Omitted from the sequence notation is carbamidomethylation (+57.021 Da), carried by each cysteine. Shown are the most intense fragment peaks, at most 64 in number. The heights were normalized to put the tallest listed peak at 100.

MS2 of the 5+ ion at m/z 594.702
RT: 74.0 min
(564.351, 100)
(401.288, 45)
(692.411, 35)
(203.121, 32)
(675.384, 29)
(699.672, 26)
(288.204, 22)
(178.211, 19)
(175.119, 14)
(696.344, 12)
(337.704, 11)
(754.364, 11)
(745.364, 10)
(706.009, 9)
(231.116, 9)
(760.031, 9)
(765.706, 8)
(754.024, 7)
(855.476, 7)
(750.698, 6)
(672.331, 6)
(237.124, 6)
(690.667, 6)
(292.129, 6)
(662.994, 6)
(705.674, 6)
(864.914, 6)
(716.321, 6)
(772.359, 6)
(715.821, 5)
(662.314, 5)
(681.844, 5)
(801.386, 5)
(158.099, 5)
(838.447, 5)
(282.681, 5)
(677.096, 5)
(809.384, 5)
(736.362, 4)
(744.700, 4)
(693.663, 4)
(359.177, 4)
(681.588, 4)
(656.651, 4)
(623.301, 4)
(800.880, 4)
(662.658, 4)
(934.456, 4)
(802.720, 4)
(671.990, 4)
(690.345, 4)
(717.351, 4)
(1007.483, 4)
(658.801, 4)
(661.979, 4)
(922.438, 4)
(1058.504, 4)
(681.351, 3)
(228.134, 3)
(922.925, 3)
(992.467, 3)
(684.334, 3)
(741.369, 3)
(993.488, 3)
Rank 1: MVQQECKHFQNLGKDGLTYQYLIR
Estimated probability: 99%
PTMs: only the fixed ones; Molecular formula: C131H205N37O38S2; Calculated mass: 2968.4688 Da; Share of listed intensity explained: 63%; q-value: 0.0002
Ion assignments:
- y1, 175.119
- a2, 203.121
- internal VQ, 228.134
- b2, 231.116
- y4++, 282.681
- y2, 288.204
- internal YQ, 292.129
- b3, 359.177
- y3, 401.288
- y4, 564.351
- b10++, 658.801
- b17+++, 671.990
- y5-NH3, 675.384
- y5, 692.411
- b18+++, 705.674
- b18+++ 13C, 706.009
- b11++, 715.821
- b11++ 13C, 716.321
- b19+++, 760.031
- b12++, 772.359
- b13++, 800.880
- b13++ 13C, 801.386
- b20+++, 802.720
- y6-NH3, 838.447
- y6, 855.476
- b14++, 864.914
- b15++, 922.438
- b17++, 1007.483

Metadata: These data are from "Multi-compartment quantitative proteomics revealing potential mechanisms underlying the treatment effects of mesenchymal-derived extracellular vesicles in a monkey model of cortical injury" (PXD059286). The sample under study is from Macaca mulatta. Recorded for this sample: material: depleted plasma; health: cortical injury of primary motor cortex; time: 14 days after injury (before second infusion). The enzyme used for digestion was trypsin. Fragment spectra were generated by HCD and measured on Orbitrap Fusion Lumos.